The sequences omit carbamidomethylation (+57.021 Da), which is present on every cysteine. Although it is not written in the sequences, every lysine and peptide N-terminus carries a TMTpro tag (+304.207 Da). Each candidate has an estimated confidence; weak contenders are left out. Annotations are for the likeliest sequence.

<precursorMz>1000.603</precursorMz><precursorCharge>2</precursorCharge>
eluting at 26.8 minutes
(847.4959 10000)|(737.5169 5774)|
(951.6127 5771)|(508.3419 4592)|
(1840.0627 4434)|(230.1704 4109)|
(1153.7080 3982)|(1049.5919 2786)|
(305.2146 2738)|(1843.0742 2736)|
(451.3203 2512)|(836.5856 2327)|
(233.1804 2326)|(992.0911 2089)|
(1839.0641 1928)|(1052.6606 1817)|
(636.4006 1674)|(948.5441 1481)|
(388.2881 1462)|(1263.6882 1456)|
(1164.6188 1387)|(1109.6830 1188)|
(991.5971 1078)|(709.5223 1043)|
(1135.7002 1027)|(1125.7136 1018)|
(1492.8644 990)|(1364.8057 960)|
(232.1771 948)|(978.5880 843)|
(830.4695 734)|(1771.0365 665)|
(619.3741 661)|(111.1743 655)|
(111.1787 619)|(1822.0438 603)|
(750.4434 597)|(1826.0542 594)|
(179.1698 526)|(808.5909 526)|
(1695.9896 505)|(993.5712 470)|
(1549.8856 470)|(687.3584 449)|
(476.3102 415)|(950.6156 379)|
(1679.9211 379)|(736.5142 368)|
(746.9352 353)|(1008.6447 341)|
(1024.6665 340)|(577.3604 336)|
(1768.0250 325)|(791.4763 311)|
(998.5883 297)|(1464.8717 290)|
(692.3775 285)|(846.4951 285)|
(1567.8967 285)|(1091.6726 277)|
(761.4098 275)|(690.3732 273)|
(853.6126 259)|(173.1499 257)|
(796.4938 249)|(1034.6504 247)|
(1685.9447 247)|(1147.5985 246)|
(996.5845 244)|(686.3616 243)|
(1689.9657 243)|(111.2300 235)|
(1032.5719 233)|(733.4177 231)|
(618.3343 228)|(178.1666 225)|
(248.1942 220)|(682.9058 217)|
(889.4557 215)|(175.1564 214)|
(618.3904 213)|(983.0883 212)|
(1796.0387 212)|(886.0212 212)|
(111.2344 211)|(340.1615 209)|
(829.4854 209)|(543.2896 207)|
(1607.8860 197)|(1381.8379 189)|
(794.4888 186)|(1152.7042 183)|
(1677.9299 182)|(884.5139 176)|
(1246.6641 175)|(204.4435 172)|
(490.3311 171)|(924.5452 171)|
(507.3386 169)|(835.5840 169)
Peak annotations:
* 305.2146 = tag ion
* 340.1615 = PNQ internal
* 451.3203 = y1
* 490.3311 = y2-H2O
* 508.3419 = y2
* 577.3604 = b5^2
* 618.3904 = y3-H2O
* 619.3741 = y3-NH3
* 636.4006 = y3
* 682.9058 = b7^2
* 709.5223 = a1
* 733.4177 = y4-NH3
* 737.5169 = b1
* 746.9352 = b8^2
* 750.4434 = y4
* 808.5909 = a2
* 830.4695 = y5-NH3
* 836.5856 = b2
* 847.4959 = y5
* 948.5441 = y6
* 951.6127 = b3
* 991.5971 = precursor-H2O^2
* 992.0911 = precursor-NH3^2
* 1024.6665 = a4
* 1032.5719 = y7-NH3
* 1034.6504 = b4-H2O
* 1049.5919 = y7
* 1052.6606 = b4
* 1125.7136 = a5
* 1135.7002 = b5-H2O
* 1147.5985 = y8-NH3
* 1153.7080 = b5
* 1164.6188 = y8
* 1246.6641 = y9-NH3
* 1263.6882 = y9
* 1364.8057 = b7
* 1464.8717 = a8
* 1492.8644 = b8
* 1549.8856 = b9
Plausible peptides: {"KVDTTPNQGK": "secure, 99%"}
Mods: only the fixed ones | Molecular formula: C69[13C]21H153N17[15N]6O26 | Bonds covered: 9 of 9 | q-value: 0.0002 | Protein match: Ribosome-binding protein 1 (RRBP1, Q9P2E9) | Order not fixed by the main ion series: none

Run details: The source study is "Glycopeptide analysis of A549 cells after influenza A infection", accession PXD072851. Host proteins cross-linked to influenza A haemagglutinin were knocked down by siRNA in A549 cells, and the effect on the host proteome and on haemagglutinin glycosylation after infection was measured. Full proteome and glycopeptide-enriched samples were TMT-labelled, pooled and pre-fractionated before LC-MS/MS; these runs are full-proteome fractions of one TMT set. The peptides come from proteins digested with trypsin. How were the ions fragmented? By HCD.